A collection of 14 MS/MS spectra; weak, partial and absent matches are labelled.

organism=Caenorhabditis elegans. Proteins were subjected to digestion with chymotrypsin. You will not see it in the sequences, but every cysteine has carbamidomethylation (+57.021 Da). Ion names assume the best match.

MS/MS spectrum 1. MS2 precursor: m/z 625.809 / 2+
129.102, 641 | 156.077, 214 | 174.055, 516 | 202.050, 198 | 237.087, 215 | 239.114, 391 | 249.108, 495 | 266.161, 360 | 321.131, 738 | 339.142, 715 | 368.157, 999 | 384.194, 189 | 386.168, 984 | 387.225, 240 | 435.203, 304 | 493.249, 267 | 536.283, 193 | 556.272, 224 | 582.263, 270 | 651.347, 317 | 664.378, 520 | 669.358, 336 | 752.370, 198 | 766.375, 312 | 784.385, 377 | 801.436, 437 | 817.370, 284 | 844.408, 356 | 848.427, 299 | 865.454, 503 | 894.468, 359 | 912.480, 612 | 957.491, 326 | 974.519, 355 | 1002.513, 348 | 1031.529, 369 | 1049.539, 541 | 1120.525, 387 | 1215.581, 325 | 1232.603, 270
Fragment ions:
  249.108 y(2)
  386.168 y(3)
  556.272 y(5)
  669.358 y(6)
  784.385 y(7)
  912.480 y(8)
  1049.539 y(9)
  339.142 b(3)
  582.263 b(5)
  752.370 b(7)
  865.454 b(8)
  1002.513 b(9)
  368.157 y(3)-H2O
  651.347 y(6)-H2O
  766.375 y(7)-H2O
  894.468 y(8)-H2O
  1031.529 y(9)-H2O
  321.131 b(3)-H2O
  848.427 b(8)-NH3
  493.249 b(9)-NH3 2+
  974.519 a(9)
  239.114 int. HT
  266.161 int. HK
Likeliest peptide: SNHKDLGIHTE 99%
Molecular formula: C52H83N17O19; Intensity explained: 65%; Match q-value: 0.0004; Protein: Acetyl-CoA hydrolase (acer-1, Q18599); Termini: one end was not made by the enzyme; Order not fixed by the main ion series: S1-N2, T10-E11

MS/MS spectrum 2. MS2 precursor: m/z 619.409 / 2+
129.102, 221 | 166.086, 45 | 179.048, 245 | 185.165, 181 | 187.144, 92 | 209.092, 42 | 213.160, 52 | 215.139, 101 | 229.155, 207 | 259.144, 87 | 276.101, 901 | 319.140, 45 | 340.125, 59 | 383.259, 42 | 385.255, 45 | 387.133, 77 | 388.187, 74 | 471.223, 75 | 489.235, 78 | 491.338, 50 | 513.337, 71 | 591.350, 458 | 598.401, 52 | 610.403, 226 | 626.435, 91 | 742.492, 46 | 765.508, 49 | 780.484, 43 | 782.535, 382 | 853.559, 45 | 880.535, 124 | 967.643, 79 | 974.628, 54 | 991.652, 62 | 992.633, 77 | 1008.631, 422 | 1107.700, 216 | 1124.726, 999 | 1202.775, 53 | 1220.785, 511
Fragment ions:
  229.155 y(2)
  385.255 y(3)
  626.435 y(5)
  782.535 y(6)
  513.337 y(8) 2+
  1124.726 y(9)
  213.160 b(2)
  853.559 b(7)
  765.508 y(6)-NH3
  383.259 y(6)-NH3 2+
  880.535 y(7)-NH3
  1008.631 y(8)-NH3
  1107.700 y(9)-NH3
  991.652 b(8)-H2O
  992.633 b(8)-NH3
  185.165 a(2)
  610.403 prec-H2O 2+
Likeliest peptide: IVKDRLKRPL 99%
Molecular formula: C56H104N18O13; Intensity explained: 49%; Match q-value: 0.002; Protein: Probable aconitate hydratase, mitochondrial (aco-2, P34455); Termini: one end was not made by the enzyme; Order not fixed by the main ion series: K3-D4, L6-K7, P9-L10

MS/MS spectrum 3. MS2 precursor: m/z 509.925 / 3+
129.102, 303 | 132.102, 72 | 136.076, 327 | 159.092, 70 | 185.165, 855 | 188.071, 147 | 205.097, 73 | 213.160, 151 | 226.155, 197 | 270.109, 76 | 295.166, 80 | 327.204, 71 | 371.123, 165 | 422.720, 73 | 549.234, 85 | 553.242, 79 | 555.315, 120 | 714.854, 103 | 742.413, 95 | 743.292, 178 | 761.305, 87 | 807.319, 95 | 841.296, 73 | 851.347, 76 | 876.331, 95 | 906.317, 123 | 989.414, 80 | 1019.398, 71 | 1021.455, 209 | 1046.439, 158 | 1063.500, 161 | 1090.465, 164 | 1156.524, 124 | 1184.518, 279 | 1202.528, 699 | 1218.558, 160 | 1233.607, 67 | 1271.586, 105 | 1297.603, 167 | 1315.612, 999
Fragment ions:
  132.102 y(1)
  295.166 y(2)
  761.305 y(6)
  876.331 y(7)
  989.414 y(8)
  1090.465 y(9)
  1218.558 y(10)
  1315.612 y(11)
  714.854 y(12) 2+
  213.160 b(2)
  1063.500 b(9)
  1233.607 b(11)
  743.292 y(6)-H2O
  1297.603 y(11)-H2O
  185.165 a(2)
  226.155 int. PK
  327.204 int. PKT
  555.315 int. PKTLD
  136.076 imm(Y)
Likeliest peptide: VLPKTLDEEVAYL + a calcium ion in place of two protons (+37.947 Da) (site open) 90%
Protein: Adenosylhomocysteinase (ahcy-1, P27604)

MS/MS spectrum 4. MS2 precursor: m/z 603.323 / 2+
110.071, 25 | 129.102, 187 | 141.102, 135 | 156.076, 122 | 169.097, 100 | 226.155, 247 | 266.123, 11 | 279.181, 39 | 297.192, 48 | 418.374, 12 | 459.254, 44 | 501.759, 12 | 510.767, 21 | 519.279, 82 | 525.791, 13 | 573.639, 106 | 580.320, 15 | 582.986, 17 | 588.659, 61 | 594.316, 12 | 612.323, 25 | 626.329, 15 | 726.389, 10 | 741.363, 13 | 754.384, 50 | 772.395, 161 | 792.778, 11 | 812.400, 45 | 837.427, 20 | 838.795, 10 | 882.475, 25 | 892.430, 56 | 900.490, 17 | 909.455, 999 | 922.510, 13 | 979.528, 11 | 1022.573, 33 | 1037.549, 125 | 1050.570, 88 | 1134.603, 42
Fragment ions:
  156.076 y(1)
  612.323 y(5)
  741.363 y(6)
  812.400 y(7)
  909.455 y(8)
  1037.549 y(9)
  519.279 y(9) 2+
  1134.603 y(10)
  169.097 b(2)
  297.192 b(3)
  922.510 b(9)
  1050.570 b(10)
  525.791 b(10) 2+
  266.123 y(2)-H2O
  892.430 y(8)-NH3
  510.767 y(9)-NH3 2+
  279.181 b(3)-H2O
  141.102 a(2)
  1022.573 a(10)
  226.155 int. PK
  626.329 int. PAERTA
  110.071 imm(H)
Likeliest peptide: APKPAERTAQH 99%
Molecular formula: C51H84N18O16; Intensity explained: 75%; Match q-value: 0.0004; Protein: Kynurenine--oxoglutarate transaminase (nkat-3, Q8MP09); Termini: one end was not made by the enzyme; Order not fixed by the main ion series: R7-A9

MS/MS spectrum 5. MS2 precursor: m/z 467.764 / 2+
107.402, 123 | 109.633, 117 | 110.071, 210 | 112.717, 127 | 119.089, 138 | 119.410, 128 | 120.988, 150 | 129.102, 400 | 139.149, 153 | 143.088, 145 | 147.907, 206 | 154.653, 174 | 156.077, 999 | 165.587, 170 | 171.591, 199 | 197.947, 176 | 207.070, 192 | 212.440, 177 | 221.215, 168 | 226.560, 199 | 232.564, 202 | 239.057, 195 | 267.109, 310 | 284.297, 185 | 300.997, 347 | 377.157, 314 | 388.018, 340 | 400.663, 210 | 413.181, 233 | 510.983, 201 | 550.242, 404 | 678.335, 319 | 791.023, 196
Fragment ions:
  156.077 y(1)
  413.181 y(3)
  550.242 y(4)
  678.335 y(5)
  267.109 y(2)-NH3
  110.071 imm(H)
Likeliest peptide: KKKHEQH 99%
Molecular formula: C40H67N15O11; Intensity explained: 32%; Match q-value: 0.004; Termini: one end was not made by the enzyme; Order not fixed by the main ion series: E5-Q6

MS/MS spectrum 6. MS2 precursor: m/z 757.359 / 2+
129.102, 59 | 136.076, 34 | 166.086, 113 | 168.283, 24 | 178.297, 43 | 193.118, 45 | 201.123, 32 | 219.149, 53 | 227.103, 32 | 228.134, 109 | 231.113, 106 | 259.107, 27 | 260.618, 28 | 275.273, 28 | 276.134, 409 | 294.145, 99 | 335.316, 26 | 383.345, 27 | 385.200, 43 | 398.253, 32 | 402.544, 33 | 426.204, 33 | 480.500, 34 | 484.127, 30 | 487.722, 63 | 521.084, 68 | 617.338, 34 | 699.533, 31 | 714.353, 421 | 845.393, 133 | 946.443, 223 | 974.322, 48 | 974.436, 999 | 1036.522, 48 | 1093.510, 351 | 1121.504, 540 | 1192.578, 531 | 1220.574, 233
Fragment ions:
  166.086 y(1)
  294.145 y(2)
  398.253 b(4)
  714.353 b(7)
  845.393 b(8)
  974.436 b(9)
  487.722 b(9) 2+
  1121.504 b(10)
  1220.574 b(11)
  276.134 y(2)-H2O
  946.443 a(9)
  1093.510 a(10)
  1192.578 a(11)
  228.134 int. VQ
Likeliest peptide: AGIRNSDMEFVQF 99%
Molecular formula: C66H100N18O21S; Intensity explained: 82%; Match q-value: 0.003; Protein: Succinate dehydrogenase [ubiquinone] flavoprotein subunit, mitochondrial (sdha-2, O44954); Termini: one end was not made by the enzyme; Order not fixed by the main ion series: A1-R4, N5-D7

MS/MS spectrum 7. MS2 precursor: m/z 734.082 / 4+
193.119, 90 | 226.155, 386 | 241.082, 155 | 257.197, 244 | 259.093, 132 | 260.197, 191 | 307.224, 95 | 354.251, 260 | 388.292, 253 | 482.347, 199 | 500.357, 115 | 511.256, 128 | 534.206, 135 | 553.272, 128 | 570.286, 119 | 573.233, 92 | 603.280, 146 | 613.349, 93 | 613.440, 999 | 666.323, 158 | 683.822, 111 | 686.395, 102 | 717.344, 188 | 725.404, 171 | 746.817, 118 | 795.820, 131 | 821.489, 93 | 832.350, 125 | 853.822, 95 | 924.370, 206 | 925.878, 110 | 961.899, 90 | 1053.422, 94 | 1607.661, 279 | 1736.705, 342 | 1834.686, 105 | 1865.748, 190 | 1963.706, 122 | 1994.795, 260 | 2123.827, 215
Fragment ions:
  260.197 y(2)
  388.292 y(3)
  613.440 y(5)
  307.224 y(5) 2+
  511.256 b(8) 2+
  1834.686 b(15)
  1963.706 b(16)
  725.404 b(6)-H2O
  603.280 b(10)-H3PO4 2+
  746.817 b(13)-H3PO4 2+
  1607.661 b(14)-H3PO4
  1736.705 b(15)-H3PO4
  1865.748 b(16)-H3PO4
  1994.795 b(17)-H3PO4
  2123.827 b(18)-H3PO4
  226.155 int. PK
  241.082 int. EE-H2O
  257.197 int. KK
  259.093 int. EE
  354.251 int. PKK
  482.347 int. PKKK
Likeliest peptide: SDKRKQYDS[+79.9663]DGDDDEEEEVPKKKL 70%; or S[+79.9663]DKRKQYDSDGDDDEEEEVPKKKL 15%; or other 15%
Positional isomers that this scan does not fully resolve.
Protein: Nucleolin homolog 1 (nucl-1, O45181)

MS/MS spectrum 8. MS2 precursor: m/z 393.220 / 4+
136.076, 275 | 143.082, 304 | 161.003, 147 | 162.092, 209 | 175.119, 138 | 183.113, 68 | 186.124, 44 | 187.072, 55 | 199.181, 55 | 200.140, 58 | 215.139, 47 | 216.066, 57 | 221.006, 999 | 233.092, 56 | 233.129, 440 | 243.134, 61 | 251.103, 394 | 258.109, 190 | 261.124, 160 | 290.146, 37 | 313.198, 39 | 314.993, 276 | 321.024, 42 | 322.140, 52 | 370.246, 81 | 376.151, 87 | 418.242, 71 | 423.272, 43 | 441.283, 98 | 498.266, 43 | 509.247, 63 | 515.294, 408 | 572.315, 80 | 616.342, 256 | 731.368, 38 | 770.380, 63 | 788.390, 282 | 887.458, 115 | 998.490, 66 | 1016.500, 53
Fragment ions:
  175.119 y(1)
  290.146 y(2)
  418.242 y(3)
  515.294 y(4)
  616.342 y(5)
  731.368 y(6)
  788.390 y(7)
  887.458 y(8)
  1016.500 y(9)
  441.283 b(5)
  498.266 y(4)-NH3
  770.380 y(7)-H2O
  998.490 y(9)-H2O
  423.272 b(5)-H2O
  370.246 int. GAKI
Likeliest peptide: AGAKIIEVGDTPKDR 99%
Molecular formula: C67H116N20O23; Intensity explained: 30%; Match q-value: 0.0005; Protein: Translocon Sec61/SecY plug domain-containing protein (sec-61.a, O18239); Termini: one end was not made by the enzyme; Order not fixed by the main ion series: A1-I5

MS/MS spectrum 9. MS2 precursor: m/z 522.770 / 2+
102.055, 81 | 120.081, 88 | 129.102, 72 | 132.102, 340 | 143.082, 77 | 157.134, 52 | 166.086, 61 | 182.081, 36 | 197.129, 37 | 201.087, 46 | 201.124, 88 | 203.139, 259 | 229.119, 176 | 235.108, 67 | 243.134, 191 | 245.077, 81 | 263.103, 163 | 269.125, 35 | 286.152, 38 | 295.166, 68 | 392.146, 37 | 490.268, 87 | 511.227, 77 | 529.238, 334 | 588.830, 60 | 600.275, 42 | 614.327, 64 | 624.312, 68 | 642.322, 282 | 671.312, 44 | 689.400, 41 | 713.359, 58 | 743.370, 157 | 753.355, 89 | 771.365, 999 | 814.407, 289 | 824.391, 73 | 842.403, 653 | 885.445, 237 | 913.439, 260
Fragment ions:
  132.102 y(1)
  203.139 y(2)
  286.152 b(2)
  529.238 b(4)
  642.322 b(5)
  771.365 b(6)
  842.403 b(7)
  913.439 b(8)
  269.125 b(2)-NH3
  511.227 b(4)-H2O
  624.312 b(5)-H2O
  753.355 b(6)-H2O
  824.391 b(7)-H2O
  102.055 a(1)
  614.327 a(5)
  743.370 a(6)
  814.407 a(7)
  885.445 a(8)
  143.082 int. AA
  201.087 int. EA
  201.124 int. DL-CO
  229.119 int. DL
  243.134 int. LE
Likeliest peptide: ERQDLEAAL 99%
Molecular formula: C43H73N13O17; Intensity explained: 82%; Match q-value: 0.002; Protein: Multifunctional fusion protein (alh-6, G5EC31); Termini: one end was not made by the enzyme; Order not fixed by the main ion series: E1-R2, Q3-D4

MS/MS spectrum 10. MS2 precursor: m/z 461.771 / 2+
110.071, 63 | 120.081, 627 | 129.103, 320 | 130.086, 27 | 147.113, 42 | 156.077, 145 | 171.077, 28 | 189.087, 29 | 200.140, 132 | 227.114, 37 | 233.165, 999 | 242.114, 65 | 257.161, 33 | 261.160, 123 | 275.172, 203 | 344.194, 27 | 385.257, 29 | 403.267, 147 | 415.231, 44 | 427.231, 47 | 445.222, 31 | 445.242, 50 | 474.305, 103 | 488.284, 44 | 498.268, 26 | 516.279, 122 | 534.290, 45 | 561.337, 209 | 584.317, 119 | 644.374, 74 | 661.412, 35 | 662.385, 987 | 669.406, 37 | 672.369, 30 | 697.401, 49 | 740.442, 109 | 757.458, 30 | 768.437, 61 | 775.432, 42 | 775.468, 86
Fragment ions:
  147.113 y(1)
  275.172 y(3)
  403.267 y(4)
  474.305 y(5)
  561.337 y(6)
  662.385 y(7)
  775.468 y(8)
  261.160 b(2)
  129.103 y(1)-H2O
  130.086 y(1)-NH3
  200.140 y(2)-H2O
  257.161 y(3)-H2O
  385.257 y(4)-H2O
  644.374 y(7)-H2O
  757.458 y(8)-H2O
  344.194 b(3)-H2O
  233.165 a(2)
  171.077 int. TS-H2O
  189.087 int. TS
  120.081 imm(F)
Likeliest peptide: FITSAKGAK 99%
Molecular formula: C42H71N11O12; Intensity explained: 78%; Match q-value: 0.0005; Protein: Chaperonin homolog Hsp-60, mitochondrial (hsp-60, P50140); Termini: one end was not made by the enzyme; Order not fixed by the main ion series: G7-A8

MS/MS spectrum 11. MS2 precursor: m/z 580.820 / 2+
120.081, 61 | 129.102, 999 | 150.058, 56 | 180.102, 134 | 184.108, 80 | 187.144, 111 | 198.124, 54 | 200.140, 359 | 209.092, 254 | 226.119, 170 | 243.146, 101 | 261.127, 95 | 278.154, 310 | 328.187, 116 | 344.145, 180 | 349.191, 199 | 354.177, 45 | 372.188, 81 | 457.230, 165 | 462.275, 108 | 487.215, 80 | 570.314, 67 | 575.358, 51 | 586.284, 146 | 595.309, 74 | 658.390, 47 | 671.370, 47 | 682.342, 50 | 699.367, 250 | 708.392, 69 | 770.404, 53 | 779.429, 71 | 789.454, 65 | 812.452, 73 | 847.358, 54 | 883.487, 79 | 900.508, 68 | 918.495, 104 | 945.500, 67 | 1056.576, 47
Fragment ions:
  150.058 y(1)
  278.154 y(2)
  349.191 y(3)
  462.275 y(4)
  575.358 y(5)
  789.454 y(7)
  918.495 y(8)
  243.146 b(2)
  372.188 b(3)
  487.215 b(4)
  586.284 b(5)
  699.367 b(6)
  812.452 b(7)
  883.487 b(8)
  261.127 y(2)-NH3
  226.119 b(2)-NH3
  354.177 b(3)-H2O
  682.342 b(6)-NH3
  671.370 a(6)
  328.187 int. DVI
  344.145 int. EDV
  457.230 int. EDVI
Likeliest peptide: NKEDVIIAKM 99%
Molecular formula: C50H89N13O16S; Intensity explained: 49%; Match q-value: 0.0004; Protein: Protein disulfide-isomerase (pdi-3, G5ED07); Termini: one end was not made by the enzyme; Order not fixed by the main ion series: N1-K2

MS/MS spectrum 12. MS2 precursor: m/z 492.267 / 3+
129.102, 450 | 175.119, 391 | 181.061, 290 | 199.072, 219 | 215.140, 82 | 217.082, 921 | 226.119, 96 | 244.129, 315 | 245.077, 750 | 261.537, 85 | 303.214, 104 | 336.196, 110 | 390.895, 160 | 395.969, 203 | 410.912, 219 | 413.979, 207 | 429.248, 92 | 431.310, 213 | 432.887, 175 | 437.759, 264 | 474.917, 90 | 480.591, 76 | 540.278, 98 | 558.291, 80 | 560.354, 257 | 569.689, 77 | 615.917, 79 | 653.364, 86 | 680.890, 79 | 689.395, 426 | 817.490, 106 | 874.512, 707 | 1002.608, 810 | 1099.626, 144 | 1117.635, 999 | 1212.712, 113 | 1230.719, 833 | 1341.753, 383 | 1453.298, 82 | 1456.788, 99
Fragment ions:
  175.119 y(1)
  303.214 y(2)
  431.310 y(3)
  560.354 y(4)
  689.395 y(5)
  817.490 y(6)
  874.512 y(7)
  437.759 y(7) 2+
  1002.608 y(8)
  1117.635 y(9)
  1230.719 y(10)
  410.912 y(10) 3+
  245.077 b(2)
  336.196 y(5)-H2O 2+
  429.248 y(7)-NH3 2+
  1099.626 y(9)-H2O
  1212.712 y(10)-H2O
  1341.753 y(11)-H2O
  217.082 a(2)
  244.129 int. DK
Likeliest peptide: DEIDKGKEEKKR 99%
Molecular formula: C61H107N19O23; Intensity explained: 74%; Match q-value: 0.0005; Protein: protein-synthesizing GTPase (tufm-2, G5EDF5); Termini: one end was not made by the enzyme; Order not fixed by the main ion series: D1-E2

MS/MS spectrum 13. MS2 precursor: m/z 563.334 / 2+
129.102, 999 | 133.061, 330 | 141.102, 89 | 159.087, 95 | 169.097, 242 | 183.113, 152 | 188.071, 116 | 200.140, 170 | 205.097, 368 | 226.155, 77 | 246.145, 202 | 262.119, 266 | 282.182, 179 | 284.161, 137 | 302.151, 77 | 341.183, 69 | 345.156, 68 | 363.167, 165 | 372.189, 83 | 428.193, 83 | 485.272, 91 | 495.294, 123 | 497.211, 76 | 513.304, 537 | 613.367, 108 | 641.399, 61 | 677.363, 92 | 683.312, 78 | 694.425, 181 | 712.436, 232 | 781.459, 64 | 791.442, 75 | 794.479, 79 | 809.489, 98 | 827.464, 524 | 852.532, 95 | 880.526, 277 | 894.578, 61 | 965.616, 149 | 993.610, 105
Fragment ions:
  133.061 y(1)
  246.145 y(2)
  513.304 y(5)
  641.399 y(6)
  200.140 b(2)
  372.189 b(4)
  485.272 b(5)
  613.367 b(6)
  712.436 b(7)
  809.489 b(8)
  880.526 b(9)
  993.610 b(10)
  183.113 b(2)-NH3
  694.425 b(7)-H2O
  852.532 a(9)
  965.616 a(10)
  282.182 int. PAI
Likeliest peptide: AKGDLKVPAIN 99%
Molecular formula: C50H88N14O15; Intensity explained: 43%; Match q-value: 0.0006; Protein: Adenosylhomocysteinase (ahcy-1, P27604); Termini: one end was not made by the enzyme; Order not fixed by the main ion series: A1-K2, G3-D4

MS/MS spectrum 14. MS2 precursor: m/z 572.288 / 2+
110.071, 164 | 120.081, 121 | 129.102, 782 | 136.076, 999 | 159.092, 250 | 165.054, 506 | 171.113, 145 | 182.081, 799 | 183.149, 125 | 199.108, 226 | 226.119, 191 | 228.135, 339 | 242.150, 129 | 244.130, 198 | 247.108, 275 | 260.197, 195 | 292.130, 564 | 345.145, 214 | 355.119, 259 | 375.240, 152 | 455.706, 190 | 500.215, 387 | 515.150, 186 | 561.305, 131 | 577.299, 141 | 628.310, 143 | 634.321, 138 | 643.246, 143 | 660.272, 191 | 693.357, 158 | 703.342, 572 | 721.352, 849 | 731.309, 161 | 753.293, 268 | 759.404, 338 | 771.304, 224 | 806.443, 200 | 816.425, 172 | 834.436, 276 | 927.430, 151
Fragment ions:
  182.081 y(1)
  375.240 b(3)
  577.299 b(5)
  634.321 b(6)
  721.352 b(7)
  834.436 b(8)
  292.130 y(2)-H2O
  703.342 b(7)-H2O
  816.425 b(8)-H2O
  693.357 a(7)
  806.443 a(8)
  120.081 imm(F)
  136.076 imm(Y)
Likeliest peptide: KFVSDGSLQY 99%
Molecular formula: C52H78N12O17; Intensity explained: 44%; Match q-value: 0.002; Protein: C-type LECtin (clec-57, Q19229); Termini: one end was not made by the enzyme; Order not fixed by the main ion series: K1-V3, S4-D5